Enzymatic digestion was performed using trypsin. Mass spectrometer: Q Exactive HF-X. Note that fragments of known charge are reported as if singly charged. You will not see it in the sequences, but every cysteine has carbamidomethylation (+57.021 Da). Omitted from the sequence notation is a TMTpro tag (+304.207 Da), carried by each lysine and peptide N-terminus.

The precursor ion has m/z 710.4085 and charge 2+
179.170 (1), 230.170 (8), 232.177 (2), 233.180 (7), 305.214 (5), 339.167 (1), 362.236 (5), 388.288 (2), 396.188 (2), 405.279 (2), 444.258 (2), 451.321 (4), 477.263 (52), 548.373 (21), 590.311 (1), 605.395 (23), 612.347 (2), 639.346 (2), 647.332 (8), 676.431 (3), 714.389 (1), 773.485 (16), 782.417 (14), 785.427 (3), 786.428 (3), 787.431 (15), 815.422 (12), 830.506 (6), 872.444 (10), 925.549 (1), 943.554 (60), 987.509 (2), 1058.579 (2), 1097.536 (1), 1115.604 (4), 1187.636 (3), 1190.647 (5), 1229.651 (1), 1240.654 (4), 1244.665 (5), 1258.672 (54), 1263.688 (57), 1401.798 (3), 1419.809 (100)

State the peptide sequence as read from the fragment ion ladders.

In neutral form, the 2+ precursor at m/z 710.4085 has a mass of 1418.802 Da.

Take water plus a proton (19.018) as the start and read the y series from the C-terminus:
y1 451.321: +432.303 = K(+304.21)
y2 548.373: +97.052 = P
y3 605.395: +57.022 = G
y4 676.431: +71.036 = A
y5 773.485: +97.054 = P
y6 830.506: +57.021 = G
y7 943.554: +113.048 = P(+15.99)
y8 1058.579: +115.025 = D
Gap from the last y ion to MH+: 361.23 = G with the terminal +304.21

b ladder from the N-terminus, baseline proton = 1.007:
b1 362.236: +361.229 = G with the terminal +304.21
b2 477.263: +115.027 = D
b3 590.311: +113.048 = P(+15.99)
b4 647.332: +57.021 = G
b6 815.422: +168.090 = a mass that would fit A + P
b7 872.444: +57.022 = G
Taking water and the last b ion from MH+ leaves 529.36 = a mass that would fit K(+304.21) + P

matched_peptide = GDP(ox)GPAGPK; calculated_mass = 1418.801 Da.

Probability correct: 0.90
Peak labels: {"y_1 +K": 451.32, "y_2 +P": 548.37, "y_3 +G": 605.40, "y_4 +A": 676.43, "y_5 +P": 773.49, "y_6 +G": 830.51, "y_7 +P(ox)": 943.55, "y_8 +D": 1058.58, "b_1 +G": 362.24, "b_2 +D": 477.26, "b_3 +P(ox)": 590.31, "b_4 +G": 647.33, "b_6 +PA": 815.42, "b_7 +G": 872.44, "a_6": 787.43, "parent": 1419.81, "int P(ox)GPA": 339.17, "int P(ox)GPAG": 396.19, "cleaved tag": 305.21}